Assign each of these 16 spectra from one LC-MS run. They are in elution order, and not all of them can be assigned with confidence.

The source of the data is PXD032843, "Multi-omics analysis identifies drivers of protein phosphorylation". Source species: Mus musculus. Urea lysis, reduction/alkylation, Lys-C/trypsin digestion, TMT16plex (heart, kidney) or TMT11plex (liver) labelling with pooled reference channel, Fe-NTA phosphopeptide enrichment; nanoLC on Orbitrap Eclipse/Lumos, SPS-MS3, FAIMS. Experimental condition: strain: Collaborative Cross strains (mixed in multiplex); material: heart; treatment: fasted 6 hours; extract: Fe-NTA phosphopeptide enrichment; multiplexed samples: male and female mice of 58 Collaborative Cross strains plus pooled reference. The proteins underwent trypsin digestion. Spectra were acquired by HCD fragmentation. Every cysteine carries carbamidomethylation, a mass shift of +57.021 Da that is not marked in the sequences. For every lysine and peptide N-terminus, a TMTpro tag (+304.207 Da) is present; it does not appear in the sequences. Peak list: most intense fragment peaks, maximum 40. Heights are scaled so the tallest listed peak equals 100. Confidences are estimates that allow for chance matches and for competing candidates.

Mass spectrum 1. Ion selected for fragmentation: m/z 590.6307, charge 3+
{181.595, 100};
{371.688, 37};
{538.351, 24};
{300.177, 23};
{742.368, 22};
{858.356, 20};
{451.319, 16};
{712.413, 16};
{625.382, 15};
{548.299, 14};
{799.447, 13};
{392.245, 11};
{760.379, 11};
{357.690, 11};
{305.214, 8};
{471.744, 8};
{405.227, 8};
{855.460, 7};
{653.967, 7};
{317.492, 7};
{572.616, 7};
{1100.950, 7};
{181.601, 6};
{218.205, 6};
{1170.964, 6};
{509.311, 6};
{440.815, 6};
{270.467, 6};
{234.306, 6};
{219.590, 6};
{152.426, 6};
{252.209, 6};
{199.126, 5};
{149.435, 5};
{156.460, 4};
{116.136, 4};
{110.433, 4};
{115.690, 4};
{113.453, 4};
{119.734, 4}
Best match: SSS[Phospho]PDLSSSSK (75%); or SS[Phospho]SPDLSSSSK (25%)
The site of the modification is ambiguous.
Ion assignments, assuming the first:
cleaved tag	305.214
b(1)	392.245
y(1)	451.319
y(2)	538.351
b(3)-98	548.299
y(3)	625.382
y(4)	712.413
b(5)-98	760.379
y(5)	799.447
b(5)	858.356

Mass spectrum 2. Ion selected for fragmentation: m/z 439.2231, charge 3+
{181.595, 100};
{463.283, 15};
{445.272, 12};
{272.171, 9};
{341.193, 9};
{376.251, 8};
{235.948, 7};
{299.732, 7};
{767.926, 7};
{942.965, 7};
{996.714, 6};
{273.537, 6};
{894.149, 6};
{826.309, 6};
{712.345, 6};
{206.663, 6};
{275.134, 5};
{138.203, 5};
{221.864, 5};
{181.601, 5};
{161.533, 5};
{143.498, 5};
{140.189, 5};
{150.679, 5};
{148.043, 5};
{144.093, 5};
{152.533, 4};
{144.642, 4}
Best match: ASVSDLS[Phospho]PR (80%); or ASVS[Phospho]DLSPR (15%)
The site of the modification is ambiguous.
Ion assignments, assuming the first:
y(2)	272.171
y(3)-98	341.193
b(1)	376.251
b(2)-18	445.272
b(2)	463.283

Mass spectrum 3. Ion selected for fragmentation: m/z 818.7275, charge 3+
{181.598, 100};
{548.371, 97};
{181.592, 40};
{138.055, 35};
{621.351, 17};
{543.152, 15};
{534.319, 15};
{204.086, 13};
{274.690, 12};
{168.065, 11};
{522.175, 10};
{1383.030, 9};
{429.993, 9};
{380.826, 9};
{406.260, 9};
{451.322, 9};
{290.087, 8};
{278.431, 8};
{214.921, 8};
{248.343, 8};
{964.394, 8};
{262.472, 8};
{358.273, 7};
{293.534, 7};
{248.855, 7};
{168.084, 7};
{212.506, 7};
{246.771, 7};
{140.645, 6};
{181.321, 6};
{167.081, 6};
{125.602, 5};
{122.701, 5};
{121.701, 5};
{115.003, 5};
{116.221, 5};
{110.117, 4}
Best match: TQSS[Phospho]SCEDLPSTTQPK (35%); or TQSSS[Phospho]CEDLPSTTQPK (25%); or TQSSSCEDLPS[Phospho]TTQPK (15%); or TQSSSCEDLPST[Phospho]TQPK (10%)
The site of the modification is ambiguous.
Ion assignments, assuming the first:
y(2)^2	274.690
b(1)	406.260
y(1)	451.322
b(2)	534.319
y(2)	548.371
b(3)	621.351

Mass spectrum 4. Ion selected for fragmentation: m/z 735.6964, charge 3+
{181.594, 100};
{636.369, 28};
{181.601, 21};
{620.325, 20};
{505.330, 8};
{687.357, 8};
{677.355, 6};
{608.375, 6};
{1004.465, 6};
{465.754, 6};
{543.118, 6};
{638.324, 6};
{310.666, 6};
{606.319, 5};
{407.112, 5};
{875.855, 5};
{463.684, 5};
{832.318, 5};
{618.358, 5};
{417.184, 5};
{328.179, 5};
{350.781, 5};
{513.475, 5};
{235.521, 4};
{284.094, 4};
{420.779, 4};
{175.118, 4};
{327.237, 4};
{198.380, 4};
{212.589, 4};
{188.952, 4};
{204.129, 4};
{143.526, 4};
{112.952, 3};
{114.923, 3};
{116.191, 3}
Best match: LSMPQS[Phospho]AAVNTTPPHNR (45%); or LSMPQSAAVNTT[Phospho]PPHNR (35%)
The site of the modification is ambiguous.
Ion assignments, assuming the first:
y(1)	175.118
y(5)^2	310.666
b(2)	505.330
a(3)	608.375
b(3)-18	618.358
y(5)	620.325
b(3)	636.369

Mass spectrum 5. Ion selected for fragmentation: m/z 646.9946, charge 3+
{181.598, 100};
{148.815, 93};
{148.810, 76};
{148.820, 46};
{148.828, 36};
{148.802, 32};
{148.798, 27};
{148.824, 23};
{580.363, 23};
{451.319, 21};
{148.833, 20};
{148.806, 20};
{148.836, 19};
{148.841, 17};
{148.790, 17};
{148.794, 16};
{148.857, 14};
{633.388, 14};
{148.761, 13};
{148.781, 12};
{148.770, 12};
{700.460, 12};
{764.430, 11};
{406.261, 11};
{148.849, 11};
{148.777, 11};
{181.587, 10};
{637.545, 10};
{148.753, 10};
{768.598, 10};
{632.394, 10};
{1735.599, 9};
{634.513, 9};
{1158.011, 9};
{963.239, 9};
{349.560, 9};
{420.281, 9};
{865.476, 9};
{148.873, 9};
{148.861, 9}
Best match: TLNMTTS[Phospho]PEEK (75%); or TLNMTT[Phospho]SPEEK (15%)
The site of the modification is ambiguous.
Ion assignments, assuming the first:
b(1)	406.261
y(1)	451.319
y(2)	580.363
b(3)	633.388
b(4)	764.430
b(5)	865.476

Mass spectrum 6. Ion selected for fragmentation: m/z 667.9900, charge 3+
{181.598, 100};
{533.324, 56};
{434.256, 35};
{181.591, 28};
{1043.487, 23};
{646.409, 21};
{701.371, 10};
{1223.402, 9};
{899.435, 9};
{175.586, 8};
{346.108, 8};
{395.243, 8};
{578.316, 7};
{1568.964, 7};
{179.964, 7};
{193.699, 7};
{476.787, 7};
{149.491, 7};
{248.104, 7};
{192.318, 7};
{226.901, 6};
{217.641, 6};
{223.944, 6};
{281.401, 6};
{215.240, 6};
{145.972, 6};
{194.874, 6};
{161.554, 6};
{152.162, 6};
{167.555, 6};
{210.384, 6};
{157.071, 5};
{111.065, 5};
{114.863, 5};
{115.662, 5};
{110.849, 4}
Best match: EVLSQGSES[Phospho]FEHIR (65%); or EVLSQGS[Phospho]ESFEHIR (25%)
The site of the modification is ambiguous.
Ion assignments, assuming the first:
b(1)	434.256
b(2)	533.324
b(3)	646.409
y(5)	701.371
y(7)-98	899.435
y(9)-98	1043.487

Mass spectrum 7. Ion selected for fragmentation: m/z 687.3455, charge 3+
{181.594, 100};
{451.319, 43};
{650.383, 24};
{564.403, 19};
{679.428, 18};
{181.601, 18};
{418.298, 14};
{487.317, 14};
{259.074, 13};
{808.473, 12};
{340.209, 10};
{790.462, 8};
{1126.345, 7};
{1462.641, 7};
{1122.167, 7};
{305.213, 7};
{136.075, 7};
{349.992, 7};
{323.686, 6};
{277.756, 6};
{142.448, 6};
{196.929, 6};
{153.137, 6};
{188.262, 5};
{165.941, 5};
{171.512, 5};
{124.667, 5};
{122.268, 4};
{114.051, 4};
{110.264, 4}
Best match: LS[Phospho]YTQQM[Oxidation]EDLK (95%)
Ion assignments:
imm(Y)	136.075
cleaved tag	305.213
b(1)	418.298
y(1)	451.319
b(2)-98	487.317
y(2)	564.403
b(3)-98	650.383
y(3)	679.428
y(4)-18	790.462
y(4)	808.473

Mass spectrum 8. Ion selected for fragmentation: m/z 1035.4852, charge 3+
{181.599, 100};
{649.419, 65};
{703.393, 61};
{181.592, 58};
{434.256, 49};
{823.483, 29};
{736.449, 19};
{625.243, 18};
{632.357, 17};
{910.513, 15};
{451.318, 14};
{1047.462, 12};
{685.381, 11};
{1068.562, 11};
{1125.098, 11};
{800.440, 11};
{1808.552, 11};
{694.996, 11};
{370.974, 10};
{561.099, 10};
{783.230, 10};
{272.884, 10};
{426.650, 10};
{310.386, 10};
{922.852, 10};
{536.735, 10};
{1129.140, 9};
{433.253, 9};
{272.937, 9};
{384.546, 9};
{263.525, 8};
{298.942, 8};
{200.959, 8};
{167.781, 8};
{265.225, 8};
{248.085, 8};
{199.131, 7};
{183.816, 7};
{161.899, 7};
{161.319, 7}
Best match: EPTAPAS[Phospho]EEEFGTTTDFSSSPTK (75%); or EPTAPASEEEFGTTT[Phospho]DFSSSPTK (5%); or EPTAPASEEEFGTT[Phospho]TDFSSSPTK (5%)
The site of the modification is ambiguous.
Ion assignments, assuming the first:
b(1)	434.256
y(1)	451.318
b(3)	632.357
y(3)	649.419
b(4)-18	685.381
b(4)	703.393
y(4)	736.449
b(5)	800.440
y(5)	823.483
y(6)	910.513

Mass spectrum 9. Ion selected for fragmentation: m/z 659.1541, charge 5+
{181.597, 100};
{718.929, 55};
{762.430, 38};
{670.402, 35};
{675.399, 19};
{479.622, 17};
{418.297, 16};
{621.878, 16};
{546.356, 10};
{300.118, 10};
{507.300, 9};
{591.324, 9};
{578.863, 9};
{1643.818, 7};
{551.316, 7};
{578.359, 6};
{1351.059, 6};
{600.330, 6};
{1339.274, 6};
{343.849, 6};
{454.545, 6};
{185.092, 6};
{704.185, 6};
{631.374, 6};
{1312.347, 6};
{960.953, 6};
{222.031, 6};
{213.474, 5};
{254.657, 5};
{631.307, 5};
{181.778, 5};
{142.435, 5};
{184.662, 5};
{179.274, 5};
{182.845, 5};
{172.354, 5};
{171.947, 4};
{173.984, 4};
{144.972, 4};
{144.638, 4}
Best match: LQESPS[Phospho]LSALSETQPPSPARPSVPK (45%); or LQESPSLS[Phospho]ALSETQPPSPARPSVPK (35%); or LQESPSLSALS[Phospho]ETQPPSPARPSVPK (5%)
The site of the modification is ambiguous.
Ion assignments, assuming the first:
internal-SP	185.092
b(1)	418.297
y(11)^3	479.622
b(2)	546.356
y(8)^2	578.359
y(9)^2	621.878
y(10)^2	670.402
b(3)	675.399
y(11)^2	718.929
b(4)	762.430

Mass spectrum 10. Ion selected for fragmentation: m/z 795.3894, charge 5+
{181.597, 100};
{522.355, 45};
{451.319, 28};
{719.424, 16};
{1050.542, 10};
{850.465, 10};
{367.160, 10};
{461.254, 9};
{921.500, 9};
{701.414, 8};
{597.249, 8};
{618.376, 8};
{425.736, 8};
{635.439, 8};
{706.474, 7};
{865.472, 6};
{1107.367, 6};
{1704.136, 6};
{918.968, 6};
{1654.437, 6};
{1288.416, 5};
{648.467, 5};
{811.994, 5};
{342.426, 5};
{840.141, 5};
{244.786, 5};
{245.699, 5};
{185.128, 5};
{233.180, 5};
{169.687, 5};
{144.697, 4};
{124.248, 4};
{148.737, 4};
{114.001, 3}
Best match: ALETMAEQTTDVVHS[Phospho]PSTDTTPGPDTEAALAK (40%); or ALETMAEQTTDVVHSPSTDTT[Phospho]PGPDTEAALAK (15%); or ALETMAEQTTDVVHSPS[Phospho]TDTTPGPDTEAALAK (10%); or ALETMAEQT[Phospho]TDVVHSPSTDTTPGPDTEAALAK (5%)
The site of the modification is ambiguous.
Ion assignments, assuming the first:
internal-PGPD	367.160
y(1)	451.319
y(2)	522.355
internal-PGPDTE	597.249
b(3)	618.376
y(3)	635.439
b(4)-18	701.414
y(4)	706.474
b(4)	719.424
b(5)	850.465
b(6)	921.500
b(7)	1050.542

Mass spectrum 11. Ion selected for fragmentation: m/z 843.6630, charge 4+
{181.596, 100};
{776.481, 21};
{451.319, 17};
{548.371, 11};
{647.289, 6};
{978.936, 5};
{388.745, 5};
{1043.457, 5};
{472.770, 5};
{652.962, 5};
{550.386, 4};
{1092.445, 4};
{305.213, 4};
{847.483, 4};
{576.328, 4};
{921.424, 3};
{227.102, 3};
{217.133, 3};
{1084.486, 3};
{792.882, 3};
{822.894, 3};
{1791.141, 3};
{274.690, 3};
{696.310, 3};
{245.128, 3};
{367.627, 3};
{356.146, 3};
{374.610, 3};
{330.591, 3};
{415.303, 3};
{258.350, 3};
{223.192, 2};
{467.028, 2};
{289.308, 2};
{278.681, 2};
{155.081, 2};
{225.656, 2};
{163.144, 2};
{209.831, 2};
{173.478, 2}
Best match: AEALS[Phospho]SLHGDDQDSEDEVLTVPEVK (35%); or AEALSSLHGDDQDS[Phospho]EDEVLTVPEVK (30%); or AEALSS[Phospho]LHGDDQDSEDEVLTVPEVK (25%)
The site of the modification is ambiguous.
Ion assignments, assuming the first:
cleaved tag	305.213
y(4)^2	388.745
y(1)	451.319
y(2)	550.386
b(3)	576.328
y(4)	776.481
b(15)-98^2	921.424
b(16)-98^2	978.936
b(17)-98^2	1043.457
b(17)^2	1092.445

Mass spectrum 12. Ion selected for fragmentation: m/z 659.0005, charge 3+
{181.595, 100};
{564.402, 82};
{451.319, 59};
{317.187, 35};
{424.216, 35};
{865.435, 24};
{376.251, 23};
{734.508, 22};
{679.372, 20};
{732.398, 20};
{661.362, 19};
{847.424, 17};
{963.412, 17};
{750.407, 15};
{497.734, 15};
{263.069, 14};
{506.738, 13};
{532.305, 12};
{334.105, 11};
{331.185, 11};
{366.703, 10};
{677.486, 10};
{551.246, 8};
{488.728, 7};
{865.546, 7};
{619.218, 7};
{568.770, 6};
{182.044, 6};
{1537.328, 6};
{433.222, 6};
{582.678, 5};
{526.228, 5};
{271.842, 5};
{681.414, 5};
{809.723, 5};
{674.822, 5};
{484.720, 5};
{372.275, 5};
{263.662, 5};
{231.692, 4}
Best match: ASS[Phospho]FADM[Oxidation]MGILK (65%); or AS[Phospho]SFADM[Oxidation]MGILK (35%)
The site of the modification is ambiguous.
Ion assignments, assuming the first:
internal-DM[Oxidation]	263.069
internal-ADM[Oxidation]	334.105
b(1)	376.251
y(1)	451.319
b(3)-98	532.305
y(2)	564.402
y(3)	677.486
b(4)-98	679.372
y(4)	734.508
b(5)-98	750.407
b(6)-98	865.435
y(5)	865.546
b(6)	963.412

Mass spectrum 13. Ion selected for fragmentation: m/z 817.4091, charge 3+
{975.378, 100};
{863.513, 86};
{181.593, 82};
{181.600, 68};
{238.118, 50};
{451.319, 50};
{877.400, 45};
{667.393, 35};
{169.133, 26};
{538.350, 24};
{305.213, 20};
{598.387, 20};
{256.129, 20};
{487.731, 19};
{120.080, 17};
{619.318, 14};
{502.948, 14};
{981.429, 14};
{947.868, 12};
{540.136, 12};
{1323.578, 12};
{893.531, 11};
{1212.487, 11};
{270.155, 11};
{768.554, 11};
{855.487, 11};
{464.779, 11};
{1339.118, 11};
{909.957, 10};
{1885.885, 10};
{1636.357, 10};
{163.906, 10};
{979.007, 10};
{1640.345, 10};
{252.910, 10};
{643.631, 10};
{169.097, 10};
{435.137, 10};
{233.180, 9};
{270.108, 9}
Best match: MNS[Phospho]EEPASMILPVESK (90%)
Ion assignments:
internal-PAS-18	238.118
internal-PAS	256.129
cleaved tag	305.213
y(1)	451.319
y(2)	538.350
internal-NS[Phospho]EE	540.136
b(3)-98	619.318
y(3)	667.393
y(5)	863.513
b(5)-98	877.400
b(5)	975.378
b(8)-18	1212.487

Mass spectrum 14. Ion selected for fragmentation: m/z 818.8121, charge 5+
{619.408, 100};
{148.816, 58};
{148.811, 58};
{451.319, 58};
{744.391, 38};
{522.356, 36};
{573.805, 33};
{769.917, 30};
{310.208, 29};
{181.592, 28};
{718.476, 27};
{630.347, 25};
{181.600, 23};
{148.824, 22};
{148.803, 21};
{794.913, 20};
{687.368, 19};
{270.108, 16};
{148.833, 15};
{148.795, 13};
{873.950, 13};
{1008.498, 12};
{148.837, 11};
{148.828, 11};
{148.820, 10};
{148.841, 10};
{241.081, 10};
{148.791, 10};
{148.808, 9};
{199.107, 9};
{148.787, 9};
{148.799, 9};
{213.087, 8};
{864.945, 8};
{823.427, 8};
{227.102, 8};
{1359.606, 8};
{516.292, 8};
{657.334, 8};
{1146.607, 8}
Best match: RAEQIEDINNTGTES[Phospho]ASEEGDDSLLITVVPAK (40%); or RAEQIEDINNTGTESASEEGDDSLLIT[Phospho]VVPAK (20%); or RAEQIEDINNTGT[Phospho]ESASEEGDDSLLITVVPAK (10%); or RAEQIEDINNTGTESASEEGDDS[Phospho]LLITVVPAK (10%)
The site of the modification is ambiguous.
Ion assignments, assuming the first:
y(3)^2	310.208
y(1)	451.319
b(6)^2	516.292
y(2)	522.356
b(7)^2	573.805
y(3)	619.408
b(8)^2	630.347
b(9)^2	687.368
y(4)	718.476
b(10)^2	744.391
b(11)^2	794.913
b(12)^2	823.427
b(13)-18^2	864.945
b(13)^2	873.950
b(16)-98^2	1008.498
b(7)	1146.607

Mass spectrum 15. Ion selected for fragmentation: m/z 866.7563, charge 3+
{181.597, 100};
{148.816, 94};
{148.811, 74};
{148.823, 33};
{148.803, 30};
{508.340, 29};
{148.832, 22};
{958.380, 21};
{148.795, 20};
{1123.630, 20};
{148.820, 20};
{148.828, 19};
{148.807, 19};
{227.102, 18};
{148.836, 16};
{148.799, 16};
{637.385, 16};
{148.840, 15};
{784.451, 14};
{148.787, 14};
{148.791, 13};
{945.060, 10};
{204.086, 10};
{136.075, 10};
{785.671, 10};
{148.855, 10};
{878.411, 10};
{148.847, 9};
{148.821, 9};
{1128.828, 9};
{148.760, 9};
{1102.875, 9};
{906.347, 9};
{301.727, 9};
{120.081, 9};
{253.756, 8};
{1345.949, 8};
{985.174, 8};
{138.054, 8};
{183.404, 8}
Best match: TWCGS[Phospho]PPYAAPELFEGK (55%); or T[Phospho]WCGSPPYAAPELFEGK (35%)
The site of the modification is ambiguous.
Ion assignments, assuming the first:
imm(F)	120.081
imm(Y)	136.075
y(2)	508.340
y(3)	637.385
y(4)	784.451
b(5)-98	878.411
b(5)-18	958.380
y(7)	1123.630

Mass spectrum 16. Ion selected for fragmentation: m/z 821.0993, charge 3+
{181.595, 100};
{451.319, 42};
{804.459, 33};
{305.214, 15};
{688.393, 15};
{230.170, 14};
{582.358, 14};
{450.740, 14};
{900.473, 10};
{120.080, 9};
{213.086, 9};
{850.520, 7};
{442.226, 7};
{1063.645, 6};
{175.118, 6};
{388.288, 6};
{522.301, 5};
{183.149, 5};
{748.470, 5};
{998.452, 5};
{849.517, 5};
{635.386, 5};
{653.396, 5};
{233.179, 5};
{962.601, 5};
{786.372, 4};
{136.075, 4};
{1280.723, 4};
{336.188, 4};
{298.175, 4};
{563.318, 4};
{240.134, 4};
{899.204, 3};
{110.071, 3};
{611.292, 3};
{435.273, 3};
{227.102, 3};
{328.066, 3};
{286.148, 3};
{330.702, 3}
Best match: SLS[Phospho]NPDIASETLTLLSFLR (65%); or S[Phospho]LSNPDIASETLTLLSFLR (30%)
The site of the modification is ambiguous.
Ion assignments, assuming the first:
imm(F)	120.080
y(1)	175.118
cleaved tag	305.214
y(3)	435.273
y(4)	522.301
y(5)	635.386
b(4)-98	688.393
y(6)	748.470
b(4)	786.372
y(7)	849.517
b(6)-98	900.473
y(8)	962.601
b(6)	998.452
y(9)	1063.645